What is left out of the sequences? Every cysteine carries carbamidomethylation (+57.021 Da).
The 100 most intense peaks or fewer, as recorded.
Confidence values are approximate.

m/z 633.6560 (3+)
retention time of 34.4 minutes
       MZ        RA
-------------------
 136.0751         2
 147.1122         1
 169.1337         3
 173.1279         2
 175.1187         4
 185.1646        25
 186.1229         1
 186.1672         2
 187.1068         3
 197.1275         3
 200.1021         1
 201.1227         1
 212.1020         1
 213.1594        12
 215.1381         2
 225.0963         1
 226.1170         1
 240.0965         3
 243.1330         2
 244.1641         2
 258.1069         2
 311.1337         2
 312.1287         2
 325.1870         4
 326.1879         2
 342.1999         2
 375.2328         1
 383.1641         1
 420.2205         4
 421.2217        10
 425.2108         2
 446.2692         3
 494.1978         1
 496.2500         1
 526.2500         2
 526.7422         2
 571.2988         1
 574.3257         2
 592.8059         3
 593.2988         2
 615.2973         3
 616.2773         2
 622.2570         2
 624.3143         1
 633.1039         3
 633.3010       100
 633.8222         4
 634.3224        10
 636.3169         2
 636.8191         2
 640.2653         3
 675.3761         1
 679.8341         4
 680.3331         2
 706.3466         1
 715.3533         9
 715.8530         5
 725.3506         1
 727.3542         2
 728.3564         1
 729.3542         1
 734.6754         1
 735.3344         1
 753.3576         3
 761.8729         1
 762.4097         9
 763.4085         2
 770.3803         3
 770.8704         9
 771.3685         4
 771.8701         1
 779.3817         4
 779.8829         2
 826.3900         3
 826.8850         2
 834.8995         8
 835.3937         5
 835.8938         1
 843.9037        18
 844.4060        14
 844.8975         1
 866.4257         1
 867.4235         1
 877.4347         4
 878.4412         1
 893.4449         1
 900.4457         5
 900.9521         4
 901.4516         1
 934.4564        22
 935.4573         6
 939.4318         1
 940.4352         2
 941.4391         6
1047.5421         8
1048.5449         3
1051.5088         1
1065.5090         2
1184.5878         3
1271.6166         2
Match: VLEQASSHIGN(deam)STQATVR
Match confidence: near certain, 99%
Lower-ranked matches: none in contention
Precursor mass error: -1.7 ppm | Protein: Atlastin-3 (ATL3, Q6DD88) | Protein positions: 510-527 | Measured neutral mass: 1897.946 Da
Fragment ions: y(1) +R (175.1187), y(3) +TV (375.2328), y(4) +A (446.2692), y(5) +Q (574.3257), y(6) +T (675.3761), y(7) +S (762.4097), y(8) +N(deam) (877.4347), y(9) +G (934.4564), y(10) +I (1047.5421), y(11) +H (1184.5878), y(11)(2+) (592.8059), y(12) +S (1271.6166), y(12)(2+) (636.3169), y(13)(2+) +S (679.8341), y(15)(2+) +QA (779.3817), y(16)(2+) +E (843.9037), y(17)(2+) +L (900.4457), b(2) +VL (213.1594), b(3) +E (342.1999), b(7) (715.3533), b(14)(2+) (727.3542), y(14)-H2O(2+) (706.3466), y(15)-H2O(2+) (770.3803), y(15)-NH3(2+) (770.8704), y(16)-H2O(2+) (834.8995), a(2) (185.1646), internal TV-CO (173.1279), internal QA (200.1021), internal TV (201.1227), internal LE-CO (215.1381), internal SH (225.0963), internal EQ-H2O (240.0965), internal LE (243.1330), internal EQ (258.1069), internal SSH (312.1287), internal ASSH (383.1641), internal SSHI (425.2108), a(2) iso1 (186.1672), y(12)(2+) iso1 (636.8191), y(13)(2+) iso1 (680.3331), y(7) iso1 (763.4085), y(15)-NH3(2+) iso1 (771.3685), y(15)-NH3(2+) iso2 (771.8701), y(15)(2+) iso1 (779.8829), y(16)-H2O(2+) iso1 (835.3937), y(16)-H2O(2+) iso2 (835.8938), y(16)(2+) iso1 (844.4060), y(8) iso1 (878.4412), y(17)(2+) iso1 (900.9521), y(17)(2+) iso2 (901.4516), y(9) iso1 (935.4573), y(10) iso1 (1048.5449)

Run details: The analysed material came from Homo sapiens. Fragmentation type: HCD.